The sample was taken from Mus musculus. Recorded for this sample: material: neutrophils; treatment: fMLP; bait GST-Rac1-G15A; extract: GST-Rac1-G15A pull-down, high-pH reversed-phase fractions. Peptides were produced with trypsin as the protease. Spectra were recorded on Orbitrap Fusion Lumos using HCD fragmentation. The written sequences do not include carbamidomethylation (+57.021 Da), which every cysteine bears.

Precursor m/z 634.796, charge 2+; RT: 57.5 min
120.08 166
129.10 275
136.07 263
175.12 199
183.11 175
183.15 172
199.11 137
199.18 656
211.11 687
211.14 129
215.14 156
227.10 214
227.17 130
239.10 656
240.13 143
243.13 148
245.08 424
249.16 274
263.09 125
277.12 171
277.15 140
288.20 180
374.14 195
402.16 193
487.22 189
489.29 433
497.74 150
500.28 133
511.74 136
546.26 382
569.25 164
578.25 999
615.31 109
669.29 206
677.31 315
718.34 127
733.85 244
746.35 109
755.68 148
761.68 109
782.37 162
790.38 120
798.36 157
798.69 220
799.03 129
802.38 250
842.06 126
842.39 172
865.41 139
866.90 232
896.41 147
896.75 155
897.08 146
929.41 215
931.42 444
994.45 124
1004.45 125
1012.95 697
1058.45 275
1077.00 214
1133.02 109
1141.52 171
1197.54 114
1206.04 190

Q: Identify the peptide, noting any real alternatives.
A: LPEM(+15.99)LKMFED (confidence 99%)

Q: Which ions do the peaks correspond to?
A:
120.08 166 immonium F
129.10 275 ?
136.07 263 ?
175.12 199 ?
183.11 175 ?
183.15 172 a2
199.11 137 ?
199.18 656 ?
211.11 687 ?
211.14 129 b2
215.14 156 ?
227.10 214 ?
227.17 130 ?
239.10 656 ?
240.13 143 ?
243.13 148 ?
245.08 424 y2-H2O
249.16 274 ?
263.09 125 y2
277.12 171 ?
277.15 140 ?
288.20 180 ?
374.14 195 internal-PEM(+15.99)
402.16 193 ?
487.22 189 b4
489.29 433 ?
497.74 150 ?
500.28 133 ?
511.74 136 ?
546.26 382 y9-CH4SO²⁺
569.25 164 y9-H2O²⁺
578.25 999 y9²⁺
615.31 109 internal-PEM(+15.99)LK
669.29 206 y5
677.31 315 ?
718.34 127 ?
733.85 244 ?
746.35 109 internal-PEM(+15.99)LKM
755.68 148 ?
761.68 109 ?
782.37 162 y6
790.38 120 ?
798.36 157 ?
798.69 220 ?
799.03 129 ?
802.38 250 ?
842.06 126 ?
842.39 172 ?
865.41 139 y7-CH4SO
866.90 232 ?
896.41 147 ?
896.75 155 ?
897.08 146 ?
929.41 215 y7
931.42 444 ?
994.45 124 y8-CH4SO
1004.45 125 ?
1012.95 697 ?
1058.45 275 y8
1077.00 214 ?
1133.02 109 ?
1141.52 171 ?
1197.54 114 ?
1206.04 190 ?

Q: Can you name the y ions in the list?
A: y2, y5, y6, y7, y8 and y9.